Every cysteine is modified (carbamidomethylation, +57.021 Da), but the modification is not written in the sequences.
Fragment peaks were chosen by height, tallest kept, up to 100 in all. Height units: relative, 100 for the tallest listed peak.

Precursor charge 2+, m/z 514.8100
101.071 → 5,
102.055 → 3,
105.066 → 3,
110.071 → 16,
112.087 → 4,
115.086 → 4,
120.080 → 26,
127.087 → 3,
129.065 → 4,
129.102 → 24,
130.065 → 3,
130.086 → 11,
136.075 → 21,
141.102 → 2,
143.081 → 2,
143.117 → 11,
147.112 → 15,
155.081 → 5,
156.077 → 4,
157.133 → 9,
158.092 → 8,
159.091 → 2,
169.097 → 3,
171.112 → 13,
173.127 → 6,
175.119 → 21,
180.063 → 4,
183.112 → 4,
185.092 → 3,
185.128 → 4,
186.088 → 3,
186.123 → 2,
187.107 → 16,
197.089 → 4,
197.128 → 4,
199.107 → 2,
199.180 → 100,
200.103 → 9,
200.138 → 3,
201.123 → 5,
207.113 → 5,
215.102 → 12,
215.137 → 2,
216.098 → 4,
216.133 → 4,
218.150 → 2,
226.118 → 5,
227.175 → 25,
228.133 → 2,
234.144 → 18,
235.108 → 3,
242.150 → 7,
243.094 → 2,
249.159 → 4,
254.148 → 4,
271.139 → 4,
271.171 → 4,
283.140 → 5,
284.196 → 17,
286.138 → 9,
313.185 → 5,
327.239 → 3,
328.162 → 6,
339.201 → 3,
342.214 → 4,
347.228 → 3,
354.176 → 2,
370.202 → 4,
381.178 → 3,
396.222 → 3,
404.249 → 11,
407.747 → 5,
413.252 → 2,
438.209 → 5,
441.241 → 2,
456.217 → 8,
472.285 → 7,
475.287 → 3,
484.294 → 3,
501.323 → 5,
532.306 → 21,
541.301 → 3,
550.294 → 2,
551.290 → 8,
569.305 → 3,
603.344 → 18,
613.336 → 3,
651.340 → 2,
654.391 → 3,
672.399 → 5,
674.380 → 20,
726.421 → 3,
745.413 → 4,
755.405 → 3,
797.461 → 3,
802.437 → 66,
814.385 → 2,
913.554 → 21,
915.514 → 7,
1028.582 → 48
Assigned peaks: y1-H2O at 129.102, y1-NH3 at 130.086, y1 at 147.112, int. GAG at 186.088, a2 at 199.180, int. GAA at 200.103, y2-H2O at 216.133, b2 at 227.175, y2 at 234.144, int. LGA at 242.150, int. GAAA at 271.139, b3 at 284.196, int. LGAA at 313.185, y3 at 347.228, y4 at 404.249, y5 at 475.287, y6 at 532.306, y7 at 603.344, y8 at 674.380, y9 at 745.413, y10 at 802.437, y11 at 915.514
Interpretation: LLGAAAGAGISK (prob. 99%)
Chemical formula: C45H81N13O14
Precursor error: +2.8 ppm

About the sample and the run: Protease for the digest: trypsin. The spectra were recorded on Q Exactive. Fragment peaks have been charge-reduced to 1+ wherever their charge could be determined.